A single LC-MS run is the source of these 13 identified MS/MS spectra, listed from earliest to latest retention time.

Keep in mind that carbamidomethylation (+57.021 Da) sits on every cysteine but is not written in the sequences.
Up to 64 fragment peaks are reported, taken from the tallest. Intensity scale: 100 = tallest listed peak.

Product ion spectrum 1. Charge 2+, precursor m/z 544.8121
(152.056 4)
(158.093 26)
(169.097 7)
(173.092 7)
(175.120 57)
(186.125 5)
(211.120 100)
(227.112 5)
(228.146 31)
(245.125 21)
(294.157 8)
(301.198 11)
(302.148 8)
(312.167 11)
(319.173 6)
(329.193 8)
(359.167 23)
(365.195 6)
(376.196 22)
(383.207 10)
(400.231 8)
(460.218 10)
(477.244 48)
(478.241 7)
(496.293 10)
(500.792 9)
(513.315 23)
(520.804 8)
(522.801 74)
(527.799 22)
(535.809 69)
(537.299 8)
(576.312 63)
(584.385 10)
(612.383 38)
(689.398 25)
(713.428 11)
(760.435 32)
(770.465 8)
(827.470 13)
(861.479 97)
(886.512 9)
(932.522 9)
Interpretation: ARTALVTGGSR, 0.99
Mods: none; Protein: Acetoacetyl-CoA reductase (phbB, Q5LXA9); Protein's organism: Ruegeria pomeroyi; Measured neutral mass: 1087.610 Da
Peak annotations: 158.09: y1-NH3; 173.09: internal TA; 175.12: y1; 211.12: b2-NH3; 228.15: b2; 245.13: y2-NH3; 301.20: a3; 302.15: y3-NH3; 312.17: b3-NH3; 319.17: y3; 329.19: b3; 359.17: y4-NH3; 376.20: y4; 383.21: b4-NH3; 400.23: b4; 460.22: y5-NH3; 477.24: y5; 496.29: b5-NH3; 513.32: b5; 535.81: precursor-H2O^2; 576.31: y6; 584.39: a6; 612.38: b6; 689.40: y7; 713.43: b7; 760.44: y8; 770.47: b8; 827.47: b9; 861.48: y9

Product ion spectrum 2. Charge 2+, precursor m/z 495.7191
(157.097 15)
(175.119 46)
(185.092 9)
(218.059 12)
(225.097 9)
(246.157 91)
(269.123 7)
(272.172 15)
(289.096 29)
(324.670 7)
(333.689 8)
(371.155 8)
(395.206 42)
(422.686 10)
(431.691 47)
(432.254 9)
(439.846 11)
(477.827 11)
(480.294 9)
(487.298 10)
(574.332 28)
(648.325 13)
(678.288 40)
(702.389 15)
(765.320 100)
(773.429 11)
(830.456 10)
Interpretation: GAPSGEMDAR, 0.99
Mods: none; Protein: Lipoprotein, putative (SPO1349, Q5LTR4); Protein's organism: Ruegeria pomeroyi; Measured neutral mass: 989.424 Da
Peak annotations: 157.10: internal PS-CO; 175.12: y1; 185.09: internal PS; 246.16: y2; 371.16: internal PSGE; 422.69: y8-H2O^2; 431.69: y8^2; 678.29: y6; 765.32: y7

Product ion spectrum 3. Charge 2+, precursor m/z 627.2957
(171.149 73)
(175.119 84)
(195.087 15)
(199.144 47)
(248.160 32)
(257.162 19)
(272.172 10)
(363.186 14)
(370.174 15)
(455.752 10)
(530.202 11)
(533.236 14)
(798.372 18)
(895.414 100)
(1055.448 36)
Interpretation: VVCPSNAYDTK, 0.99
Mods: only the fixed ones; Protein: Acetoin dehydrogenase complex, E1 component, beta subunit (acoB, Q5LLX4); Protein's organism: Ruegeria pomeroyi; Measured neutral mass: 1252.577 Da
Peak annotations: 171.15: a2; 199.14: b2; 248.16: y2; 363.19: y3; 370.17: internal PSNA; 533.24: internal PSNAY; 895.41: y8; 1055.45: y9

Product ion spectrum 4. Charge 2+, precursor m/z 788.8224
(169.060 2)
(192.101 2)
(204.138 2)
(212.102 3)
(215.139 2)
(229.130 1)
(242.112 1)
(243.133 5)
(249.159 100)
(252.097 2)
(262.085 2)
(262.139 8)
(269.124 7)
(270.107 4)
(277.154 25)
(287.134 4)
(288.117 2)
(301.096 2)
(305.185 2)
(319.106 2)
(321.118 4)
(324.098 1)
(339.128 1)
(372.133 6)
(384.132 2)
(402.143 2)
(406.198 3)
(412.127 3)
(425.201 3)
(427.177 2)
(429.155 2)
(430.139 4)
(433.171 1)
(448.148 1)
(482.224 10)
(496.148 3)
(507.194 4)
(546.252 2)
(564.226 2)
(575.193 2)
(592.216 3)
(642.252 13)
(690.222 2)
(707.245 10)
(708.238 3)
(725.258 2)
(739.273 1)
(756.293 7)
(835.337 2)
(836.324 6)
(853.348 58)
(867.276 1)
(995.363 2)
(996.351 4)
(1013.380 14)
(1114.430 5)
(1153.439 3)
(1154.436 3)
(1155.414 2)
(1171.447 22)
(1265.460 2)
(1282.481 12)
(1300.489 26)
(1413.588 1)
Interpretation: YIEGTCPNCGYDK, 0.99
Mods: only the fixed ones; Protein: Methionine--tRNA ligase (metG, Q5LTL1); Protein's organism: Ruegeria pomeroyi; Measured neutral mass: 1575.630 Da
Peak annotations: 212.10: internal PN; 215.14: internal IE-CO; 243.13: internal IE; 249.16: a2; 262.09: internal TC; 262.14: y2; 270.11: internal EGT-H2O; 277.15: b2; 288.12: internal EGT; 301.10: internal GTC-H2O; 319.11: internal GTC; 372.13: internal CPN; 406.20: b3; 425.20: y3; 427.18: y7^2; 429.16: internal PNCG; 448.15: internal EGTC; 482.22: y4; 496.15: internal CGYD; 507.19: y8^2; 546.25: b5-H2O; 592.22: internal PNCGY; 642.25: y5; 707.25: internal PNCGYD; 739.27: y6-NH3; 756.29: y6; 835.34: y7-H2O; 836.32: y7-NH3; 853.35: y7; 995.36: y8-H2O; 996.35: y8-NH3; 1013.38: y8; 1114.43: y9; 1153.44: y10-H2O; 1154.44: y10-H2O isotope; 1171.45: y10; 1282.48: y11-H2O; 1300.49: y11; 1413.59: y12

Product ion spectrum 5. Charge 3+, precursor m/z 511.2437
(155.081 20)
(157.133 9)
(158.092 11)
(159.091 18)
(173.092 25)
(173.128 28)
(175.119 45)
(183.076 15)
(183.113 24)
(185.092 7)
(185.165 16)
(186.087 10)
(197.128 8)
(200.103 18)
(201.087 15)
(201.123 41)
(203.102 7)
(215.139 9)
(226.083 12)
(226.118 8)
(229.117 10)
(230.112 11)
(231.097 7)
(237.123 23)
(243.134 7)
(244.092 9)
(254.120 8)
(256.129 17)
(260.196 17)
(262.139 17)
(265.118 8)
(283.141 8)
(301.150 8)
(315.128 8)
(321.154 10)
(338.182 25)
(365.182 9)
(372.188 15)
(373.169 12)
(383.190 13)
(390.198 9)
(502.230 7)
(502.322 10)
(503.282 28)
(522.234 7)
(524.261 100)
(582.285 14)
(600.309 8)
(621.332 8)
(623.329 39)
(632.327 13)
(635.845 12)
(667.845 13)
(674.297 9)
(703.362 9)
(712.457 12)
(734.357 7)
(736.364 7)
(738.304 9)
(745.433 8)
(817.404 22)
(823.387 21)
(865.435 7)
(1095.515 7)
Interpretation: ATTYTENQVWYR, 0.99
Mods: none; Protein: Carbonic anhydrase (SPO3715, Q5LM49); Protein's organism: Ruegeria pomeroyi; Measured neutral mass: 1530.709 Da
Peak annotations: 155.08: b2-H2O; 158.09: y1-NH3; 159.09: immonium W; 173.09: b2; 175.12: y1; 254.12: y3-NH3^2; 256.13: b3-H2O; 321.15: y2-NH3; 338.18: y2; 524.26: y3; 623.33: y4; 734.36: y5-NH3; 865.44: y6; 1095.52: y8

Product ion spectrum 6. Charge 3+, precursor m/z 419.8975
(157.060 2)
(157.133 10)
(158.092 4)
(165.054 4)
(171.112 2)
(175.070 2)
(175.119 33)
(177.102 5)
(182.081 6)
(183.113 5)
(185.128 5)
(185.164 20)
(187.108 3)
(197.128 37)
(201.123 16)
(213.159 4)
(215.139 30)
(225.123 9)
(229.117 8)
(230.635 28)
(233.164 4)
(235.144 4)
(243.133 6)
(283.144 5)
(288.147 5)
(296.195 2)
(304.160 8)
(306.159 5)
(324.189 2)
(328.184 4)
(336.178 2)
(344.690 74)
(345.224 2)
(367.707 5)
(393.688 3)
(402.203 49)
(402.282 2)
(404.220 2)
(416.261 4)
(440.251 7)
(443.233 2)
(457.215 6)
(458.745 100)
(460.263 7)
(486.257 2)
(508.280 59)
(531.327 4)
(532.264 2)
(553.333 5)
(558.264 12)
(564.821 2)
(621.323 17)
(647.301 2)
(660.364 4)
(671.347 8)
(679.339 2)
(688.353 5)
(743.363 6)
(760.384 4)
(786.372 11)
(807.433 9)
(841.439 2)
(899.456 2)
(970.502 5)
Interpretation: ELVLDIDRER, 0.99
Mods: none; Protein: site-specific DNA-methyltransferase (adenine-specific) (hsdM, Q5LPW6); Protein's organism: Ruegeria pomeroyi; Measured neutral mass: 1256.671 Da
Peak annotations: 158.09: y1-NH3; 175.12: y1; 185.16: internal LV-CO; 201.12: internal LD-CO; 213.16: internal LV; 215.14: a2; 225.12: b2-H2O; 229.12: internal LD; 230.64: y3^2; 243.13: b2; 288.15: y4^2; 304.16: y2; 324.19: b3-H2O; 328.18: internal VLD; 336.18: y5-NH3^2; 344.69: y5^2; 393.69: y6-NH3^2; 402.20: y6^2; 443.23: y3-NH3; 458.75: y7^2; 460.26: y3; 508.28: y8^2; 558.26: y4-NH3; 564.82: y9^2; 671.35: y5-NH3; 786.37: y6-NH3; 899.46: y7-NH3
Probably co-isolated: LAVYFEEVRK [z=3] - 185.13: b2; 402.28: y3; 531.33: y4; 660.36: y5; 807.43: y6; 970.50: y7

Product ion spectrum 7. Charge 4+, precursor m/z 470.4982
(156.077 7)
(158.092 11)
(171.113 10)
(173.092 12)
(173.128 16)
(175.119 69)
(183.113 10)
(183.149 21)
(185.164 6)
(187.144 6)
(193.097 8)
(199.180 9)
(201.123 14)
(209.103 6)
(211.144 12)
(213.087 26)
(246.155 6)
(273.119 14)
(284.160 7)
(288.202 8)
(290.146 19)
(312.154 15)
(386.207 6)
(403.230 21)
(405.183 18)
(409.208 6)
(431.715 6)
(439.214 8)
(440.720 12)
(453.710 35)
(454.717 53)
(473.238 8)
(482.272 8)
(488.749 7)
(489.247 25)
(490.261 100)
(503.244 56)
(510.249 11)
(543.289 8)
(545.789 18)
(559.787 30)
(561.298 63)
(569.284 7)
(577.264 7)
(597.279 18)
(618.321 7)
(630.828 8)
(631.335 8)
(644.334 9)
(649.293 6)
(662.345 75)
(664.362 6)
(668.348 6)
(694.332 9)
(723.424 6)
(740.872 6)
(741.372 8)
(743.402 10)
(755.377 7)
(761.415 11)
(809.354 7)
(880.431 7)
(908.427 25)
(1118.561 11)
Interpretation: MKEAHPDVPIVTASLDR, 0.99
Mods: none; Protein: Uracil phosphoribosyltransferase (upp, Q5LPC2); Protein's organism: Ruegeria pomeroyi; Measured neutral mass: 1877.964 Da
Peak annotations: 158.09: y1-NH3; 173.09: internal TA; 173.13: internal VT-CO; 175.12: y1; 183.11: internal VT-H2O; 183.15: internal PI-CO; 201.12: internal VT; 209.10: internal AH; 211.14: internal PI; 213.09: internal PD; 273.12: y2-NH3; 290.15: y2; 312.15: internal PDV; 386.21: y3-NH3; 403.23: y3; 405.18: b7^2; 409.21: internal PDVP; 454.72: b8^2; 473.24: y4-NH3; 490.26: y4; 503.24: b9^2; 543.29: y5-H2O; 559.79: b10^2; 561.30: y5; 569.28: a5; 597.28: b5; 644.33: y6-H2O; 662.35: y6; 694.33: b6; 743.40: y7-H2O; 761.42: y7; 809.35: b7; 880.43: a8; 908.43: b8; 1118.56: b10

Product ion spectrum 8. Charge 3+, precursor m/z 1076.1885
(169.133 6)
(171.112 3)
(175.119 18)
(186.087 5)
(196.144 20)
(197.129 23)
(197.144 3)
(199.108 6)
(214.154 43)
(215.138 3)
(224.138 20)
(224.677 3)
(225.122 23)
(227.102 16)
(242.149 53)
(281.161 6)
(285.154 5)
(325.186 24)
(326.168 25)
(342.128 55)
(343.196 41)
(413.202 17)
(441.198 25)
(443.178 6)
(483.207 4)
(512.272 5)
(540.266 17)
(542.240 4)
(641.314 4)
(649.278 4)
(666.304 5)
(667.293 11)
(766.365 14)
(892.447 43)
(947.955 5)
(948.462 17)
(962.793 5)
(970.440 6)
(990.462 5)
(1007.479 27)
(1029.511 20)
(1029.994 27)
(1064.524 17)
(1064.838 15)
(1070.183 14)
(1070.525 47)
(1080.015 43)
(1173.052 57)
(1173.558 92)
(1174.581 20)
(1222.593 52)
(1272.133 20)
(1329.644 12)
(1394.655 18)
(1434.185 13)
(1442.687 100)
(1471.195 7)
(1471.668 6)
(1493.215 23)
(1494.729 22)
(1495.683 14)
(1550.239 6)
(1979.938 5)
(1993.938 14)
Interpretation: QLTPEDVVWTYSGVRPLYDDGASSATAATR, 0.90
Mods: none; Protein: Glycerol-3-phosphate dehydrogenase (glpD, Q5LVH0); Protein's organism: Ruegeria pomeroyi; Measured neutral mass: 3225.544 Da
Peak annotations: 171.11: internal TP-CO; 175.12: y1; 197.13: internal LT-H2O; 199.11: internal TP; 214.15: a2; 215.14: internal LT; 224.14: b2-H2O; 225.12: b2-NH3; 227.10: internal PE; 242.15: b2; 325.19: b3-H2O; 326.17: b3-NH3; 342.13: internal PED; 343.20: b3; 441.20: internal PEDV; 443.18: internal TPED; 540.27: internal PEDVV; 666.30: b6-H2O; 667.29: b6-NH3; 766.37: b7-NH3; 892.45: y10; 947.96: y19^2; 990.46: y11-NH3; 1007.48: y11; 1029.51: y20^2; 1070.18: precursor-H2O^3; 1070.53: precursor-NH3^3; 1080.02: y21^2; 1173.05: y22^2; 1173.56: y22^2 isotope; 1222.59: y23^2; 1272.13: y24^2; 1329.64: y25^2; 1434.19: y27-NH3^2; 1442.69: y27^2; 1493.22: y28^2; 1495.68: y15

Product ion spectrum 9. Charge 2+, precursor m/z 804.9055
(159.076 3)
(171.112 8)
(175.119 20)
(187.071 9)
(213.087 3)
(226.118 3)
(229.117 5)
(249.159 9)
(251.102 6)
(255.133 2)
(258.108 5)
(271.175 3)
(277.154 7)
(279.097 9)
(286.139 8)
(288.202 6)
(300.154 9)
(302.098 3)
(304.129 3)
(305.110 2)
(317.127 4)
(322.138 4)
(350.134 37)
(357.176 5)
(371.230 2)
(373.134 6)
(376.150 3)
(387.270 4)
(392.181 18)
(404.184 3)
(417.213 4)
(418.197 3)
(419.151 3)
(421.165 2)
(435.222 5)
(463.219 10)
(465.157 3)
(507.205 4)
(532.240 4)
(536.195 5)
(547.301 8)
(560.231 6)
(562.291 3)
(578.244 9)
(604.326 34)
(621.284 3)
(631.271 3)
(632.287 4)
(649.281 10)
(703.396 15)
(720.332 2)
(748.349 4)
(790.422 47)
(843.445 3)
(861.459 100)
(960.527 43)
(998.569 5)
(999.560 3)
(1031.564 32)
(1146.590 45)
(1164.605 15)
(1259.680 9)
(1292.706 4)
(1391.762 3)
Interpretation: ADYLDAVASVGCVLR, 0.99
Mods: only the fixed ones; Protein: Lipoprotein, putative (SPO2781, Q5LPR8); Protein's organism: Ruegeria pomeroyi; Measured neutral mass: 1607.796 Da
Peak annotations: 159.08: a2; 175.12: y1; 187.07: b2; 229.12: internal LD; 249.16: internal YL-CO; 251.10: internal DY-CO; 271.18: y2-NH3; 277.15: internal YL; 279.10: internal DY; 286.14: internal DAV; 288.20: y2; 317.13: internal VGC; 322.14: a3; 350.13: b3; 357.18: internal DAVA; 387.27: y3; 392.18: internal DYL; 435.22: a4; 463.22: b4; 507.21: internal DYLD; 547.30: y4; 560.23: b5-H2O; 578.24: b5; 604.33: y5; 621.28: a6; 631.27: b6-H2O; 649.28: b6; 703.40: y6; 748.35: b7; 790.42: y7; 843.45: y8-H2O; 861.46: y8; 960.53: y9; 1031.56: y10; 1146.59: y11; 1259.68: y12
Probably co-isolated: GLETGADDYVVKPYSVVELMAR [z=3] - 171.11: b2; 300.15: b3; 1164.61: y10; 1292.71: y11; 1391.76: y12

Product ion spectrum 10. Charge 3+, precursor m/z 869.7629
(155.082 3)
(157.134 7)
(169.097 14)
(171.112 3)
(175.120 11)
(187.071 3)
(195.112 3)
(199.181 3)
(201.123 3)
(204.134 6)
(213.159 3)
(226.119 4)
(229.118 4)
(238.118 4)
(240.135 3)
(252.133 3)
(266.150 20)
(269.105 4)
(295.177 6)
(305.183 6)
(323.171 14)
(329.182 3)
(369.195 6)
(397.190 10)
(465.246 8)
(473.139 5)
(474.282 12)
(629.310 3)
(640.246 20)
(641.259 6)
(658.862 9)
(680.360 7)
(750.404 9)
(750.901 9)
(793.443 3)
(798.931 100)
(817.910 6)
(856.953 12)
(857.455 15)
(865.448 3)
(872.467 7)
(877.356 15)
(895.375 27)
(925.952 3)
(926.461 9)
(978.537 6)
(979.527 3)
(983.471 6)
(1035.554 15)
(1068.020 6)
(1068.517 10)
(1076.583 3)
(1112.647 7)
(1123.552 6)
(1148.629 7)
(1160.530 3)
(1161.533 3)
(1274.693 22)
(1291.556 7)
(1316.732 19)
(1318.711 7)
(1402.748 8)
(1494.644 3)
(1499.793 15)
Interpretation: HMGGAGEPGTPPAMPALGNALFDLTGK, 0.90
Mods: none; Protein: Isoquinoline 1-oxidoreductase, beta subunit, putative (SPO2827, Q5LPM1); Protein's organism: Ruegeria pomeroyi; Measured neutral mass: 2606.267 Da
Peak annotations: 201.12: y4-NH3^2; 204.13: y2; 266.15: internal PPA; 269.11: b2; 305.18: y3; 397.19: internal PPAM; 640.25: b7; 658.86: y13^2; 680.36: y6; 750.90: y15-H2O^2; 793.44: y7; 856.95: y17^2; 857.46: y17^2 isotope; 877.36: b10-H2O; 895.38: b10; 978.54: y9; 1035.55: y10; 1148.63: y11; 1160.53: b13; 1161.53: b13 isotope; 1291.56: b14; 1316.73: y13

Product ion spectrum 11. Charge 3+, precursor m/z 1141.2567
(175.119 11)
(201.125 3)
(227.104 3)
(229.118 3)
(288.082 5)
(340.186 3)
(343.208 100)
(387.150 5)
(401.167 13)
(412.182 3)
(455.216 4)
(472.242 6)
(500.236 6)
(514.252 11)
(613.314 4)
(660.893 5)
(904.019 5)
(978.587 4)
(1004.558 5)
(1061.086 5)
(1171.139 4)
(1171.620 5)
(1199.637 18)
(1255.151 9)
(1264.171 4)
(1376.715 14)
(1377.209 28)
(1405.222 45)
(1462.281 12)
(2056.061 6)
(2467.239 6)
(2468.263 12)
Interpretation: VGDDLLGPEQGGYLSDIVASDAQLRPLLADPAR, 0.90
Mods: none; Protein: Metallo-beta-lactamase domain-containing protein (SPO1373, Q5LTP0); Protein's organism: Ruegeria pomeroyi; Measured neutral mass: 3420.748 Da
Peak annotations: 175.12: y1; 201.13: internal LS; 227.10: internal PE; 229.12: internal DL; 288.08: internal GDD; 343.21: y3; 387.15: b4; 401.17: internal GDDL; 412.18: internal GPEQ; 472.24: a5; 500.24: b5; 613.31: b6; 660.89: y12^2; 1004.56: y19^2; 1061.09: y20^2; 1171.14: y22^2; 1199.64: y23^2; 1255.15: y24-NH3^2; 1376.72: y26^2; 1377.21: y26^2 isotope; 1405.22: y27^2

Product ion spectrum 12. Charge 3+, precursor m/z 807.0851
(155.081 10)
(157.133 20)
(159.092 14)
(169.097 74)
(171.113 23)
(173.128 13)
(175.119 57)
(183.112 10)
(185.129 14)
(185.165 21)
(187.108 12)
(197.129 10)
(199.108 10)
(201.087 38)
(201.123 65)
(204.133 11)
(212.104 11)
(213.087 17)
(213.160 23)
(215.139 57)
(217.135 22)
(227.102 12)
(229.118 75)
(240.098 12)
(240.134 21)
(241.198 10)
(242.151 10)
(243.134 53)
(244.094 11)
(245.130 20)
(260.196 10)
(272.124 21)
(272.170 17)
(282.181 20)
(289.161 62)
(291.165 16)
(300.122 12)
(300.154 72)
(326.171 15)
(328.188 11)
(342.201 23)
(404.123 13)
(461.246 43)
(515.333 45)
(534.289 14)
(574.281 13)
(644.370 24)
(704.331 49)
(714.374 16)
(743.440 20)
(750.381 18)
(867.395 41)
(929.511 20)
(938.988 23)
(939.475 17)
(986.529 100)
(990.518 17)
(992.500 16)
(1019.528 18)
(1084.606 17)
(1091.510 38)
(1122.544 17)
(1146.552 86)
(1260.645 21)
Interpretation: IELGTYMLAPAICGGEVELLGGR, 0.90
Mods: only the fixed ones; Protein: UDP-N-acetylglucosamine 1-carboxyvinyltransferase (murA, Q5LL90); Protein's organism: Ruegeria pomeroyi; Measured neutral mass: 2418.233 Da
Peak annotations: 175.12: y1; 215.14: a2; 240.13: internal APA; 243.13: b2; 244.09: internal GGE; 282.18: internal LAP; 289.16: y3; 300.15: internal ELG; 342.20: internal VEL; 404.12: internal CGGE; 515.33: y5; 644.37: y6; 714.37: y14^2; 743.44: y7; 929.51: y9; 986.53: y10; 992.50: b9; 1146.55: y11

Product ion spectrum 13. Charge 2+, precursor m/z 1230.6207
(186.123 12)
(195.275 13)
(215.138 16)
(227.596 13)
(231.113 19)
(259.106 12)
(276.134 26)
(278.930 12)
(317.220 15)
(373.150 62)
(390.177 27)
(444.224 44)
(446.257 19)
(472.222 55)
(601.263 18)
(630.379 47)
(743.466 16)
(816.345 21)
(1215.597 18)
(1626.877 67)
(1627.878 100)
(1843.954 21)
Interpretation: QFNVESEPEMEVINAIALELGK, 0.90
Mods: none; Protein: Diaminopimelate decarboxylase (lysA, Q5LXB8); Protein's organism: Ruegeria pomeroyi; Measured neutral mass: 2459.227 Da
Peak annotations: 186.12: y2-H2O; 259.11: b2-NH3; 276.13: b2; 317.22: y3; 373.15: b3-NH3; 390.18: b3; 446.26: y4; 472.22: b4-NH3; 601.26: b5-NH3; 630.38: y6; 743.47: y7; 816.35: b7-H2O; 1626.88: y15; 1627.88: y15 isotope

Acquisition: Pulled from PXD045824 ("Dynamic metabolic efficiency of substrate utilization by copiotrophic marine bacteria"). The study covers Alteromonas macleodii and Ruegeria pomeroyi DSS-3. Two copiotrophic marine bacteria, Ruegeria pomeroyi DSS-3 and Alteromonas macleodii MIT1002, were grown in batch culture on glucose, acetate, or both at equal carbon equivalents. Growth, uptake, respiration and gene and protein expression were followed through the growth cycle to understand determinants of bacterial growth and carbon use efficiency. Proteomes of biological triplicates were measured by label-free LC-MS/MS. Sample conditions: strain: DSS-3; material: cells; medium: acetate. The proteins were cleaved with trypsin. Measured on Orbitrap Fusion.